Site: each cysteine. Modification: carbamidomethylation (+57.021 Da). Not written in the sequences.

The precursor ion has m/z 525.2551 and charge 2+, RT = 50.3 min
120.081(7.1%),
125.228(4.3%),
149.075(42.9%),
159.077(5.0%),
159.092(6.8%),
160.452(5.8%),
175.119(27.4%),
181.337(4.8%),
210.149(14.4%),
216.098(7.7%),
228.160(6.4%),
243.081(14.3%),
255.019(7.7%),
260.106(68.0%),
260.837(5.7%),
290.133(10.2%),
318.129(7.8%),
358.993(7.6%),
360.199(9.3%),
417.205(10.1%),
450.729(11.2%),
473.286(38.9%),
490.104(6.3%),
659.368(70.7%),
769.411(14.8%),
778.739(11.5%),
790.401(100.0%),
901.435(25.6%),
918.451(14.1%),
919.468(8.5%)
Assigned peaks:
175.12  y1 +R
360.20  y3 +NA
473.29  y4 +L
659.37  y5 +W
790.40  y6 +M
918.45  y7 +Q
260.11  b2 +MQ
901.44  y7-NH3
243.08  b2-NH3
290.13  int. MW-CO
318.13  int. MW
159.09  imm W
Matches:
1. MQMWLNAR (99%)
Mass error: +1.0 ppm; Share of listed intensity explained: 68%; Backbone bonds with an ion: 6 of 7; Protein match: Plasmalemma vesicle-associated protein (PLVAP, Q9BX97); Taxon: Homo sapiens; Order taken from the database: N6-A7

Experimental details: The sample was sourced from Homo sapiens. Fragmentation by HCD.